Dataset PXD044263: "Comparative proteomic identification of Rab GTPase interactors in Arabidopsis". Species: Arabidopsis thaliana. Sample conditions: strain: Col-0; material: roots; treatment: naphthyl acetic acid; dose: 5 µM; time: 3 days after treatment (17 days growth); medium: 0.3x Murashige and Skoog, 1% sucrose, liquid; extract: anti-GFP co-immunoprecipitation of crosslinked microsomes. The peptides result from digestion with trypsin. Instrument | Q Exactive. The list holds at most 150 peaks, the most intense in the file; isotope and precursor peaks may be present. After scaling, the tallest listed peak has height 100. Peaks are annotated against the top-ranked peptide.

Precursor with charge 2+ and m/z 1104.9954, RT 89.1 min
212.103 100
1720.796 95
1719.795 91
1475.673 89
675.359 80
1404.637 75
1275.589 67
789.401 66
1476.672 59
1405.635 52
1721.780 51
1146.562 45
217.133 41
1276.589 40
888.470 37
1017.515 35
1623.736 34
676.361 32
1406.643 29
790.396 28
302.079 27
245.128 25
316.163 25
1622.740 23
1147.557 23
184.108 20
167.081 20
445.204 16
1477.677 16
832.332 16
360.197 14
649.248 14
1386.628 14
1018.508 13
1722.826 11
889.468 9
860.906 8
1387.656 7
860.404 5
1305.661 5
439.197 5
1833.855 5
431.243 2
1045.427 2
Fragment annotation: 360.197 y3 +NAR, 431.243 y4 +A, 675.359 y6 +PF, 789.401 y7 +N, 888.470 y8 +V, 1017.515 y9 +E, 1146.562 y10 +E, 1275.589 y11 +E, 1404.637 y12 +E, 1475.673 y13 +A, 1622.740 y14 +F, 1719.795 y15 +P, 860.404 y15++, 1833.855 y16 +N, 1386.628 y12-H2O, 1045.427 b9-H2O, 184.108 internal PN-CO, 212.103 internal PN, 217.133 internal PF-CO, 245.128 internal PF, 316.163 internal PFA, 676.361 y6 13C, 860.906 y15++ 13C, 889.468 y8 13C, 1147.557 y10 13C, 1276.589 y11 13C, 1405.635 y12 13C, 1406.643 y12 13C2, 1476.672 y13 13C, 1477.677 y13 13C2, 1623.736 y14 13C, 1720.796 y15 13C
Assignment: YDPNPFAEEEEVNPFANAR, 99%
Molecular formula: C98H137N25O34; Theoretical neutral mass: 2207.9760 Da; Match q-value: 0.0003; Order taken from the database: Y1-P3, P14-F15, N17-R19